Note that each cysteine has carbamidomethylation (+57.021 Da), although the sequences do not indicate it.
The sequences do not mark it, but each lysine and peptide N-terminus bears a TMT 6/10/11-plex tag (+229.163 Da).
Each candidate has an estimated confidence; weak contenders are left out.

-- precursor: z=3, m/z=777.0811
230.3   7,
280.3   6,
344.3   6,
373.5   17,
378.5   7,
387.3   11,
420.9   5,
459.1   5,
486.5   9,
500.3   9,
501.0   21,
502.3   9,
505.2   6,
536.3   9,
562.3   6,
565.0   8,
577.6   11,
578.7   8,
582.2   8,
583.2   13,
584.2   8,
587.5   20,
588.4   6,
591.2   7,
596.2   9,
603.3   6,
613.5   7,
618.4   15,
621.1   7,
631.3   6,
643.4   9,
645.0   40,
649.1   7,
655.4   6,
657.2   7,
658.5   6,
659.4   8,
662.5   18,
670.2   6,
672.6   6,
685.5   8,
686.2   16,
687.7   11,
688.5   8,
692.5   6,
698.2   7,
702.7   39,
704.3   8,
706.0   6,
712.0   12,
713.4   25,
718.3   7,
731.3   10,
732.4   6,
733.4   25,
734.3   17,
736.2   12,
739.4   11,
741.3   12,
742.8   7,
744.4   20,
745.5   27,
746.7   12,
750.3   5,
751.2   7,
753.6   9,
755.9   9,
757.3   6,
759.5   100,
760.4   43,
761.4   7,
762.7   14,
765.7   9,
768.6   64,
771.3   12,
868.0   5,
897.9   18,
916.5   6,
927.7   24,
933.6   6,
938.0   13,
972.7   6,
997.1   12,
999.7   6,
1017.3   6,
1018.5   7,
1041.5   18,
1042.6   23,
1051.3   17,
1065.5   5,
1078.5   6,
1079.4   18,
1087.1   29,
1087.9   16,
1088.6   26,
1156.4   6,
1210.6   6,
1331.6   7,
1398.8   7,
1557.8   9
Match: KVSPESSDDTSTTVVYR
Confidence: 0.99
Alternative assignments: none
Modified residues: only the fixed ones
Theoretical neutral mass: 2328.2215 Da
Precursor mass error: +0.0 ppm
Matched intensity: 18%
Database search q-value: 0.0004
Taxon: Mus musculus
Measured neutral mass: 2328.221 Da
Fragment assignments:
b_3++: 387.3
b_5++: 500.3
y_4: 536.3
b_1 or b_7++: 587.5
b_8++: 645.0
a_2: 658.5
b_9++: 702.7
a_3: 745.5
precursor-H2O+++: 771.3
b_13++: 897.9
b_14-H2O++: 938.0
b_5: 999.7
y_9: 1041.5

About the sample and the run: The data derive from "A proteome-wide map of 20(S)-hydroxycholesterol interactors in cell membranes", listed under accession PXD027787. Source organism: Mus musculus. Recorded for this sample: strain: NIH3T3; material: cell lysate; extract: biotinylated 20(S)-hydroxycholesterol probe pulldown; method: TMT6plex labelling, real-time search. The proteins were cleaved with trypsin. Fragmentation | CID. Fragment masses are of low resolution, good to about 0.5 m/z.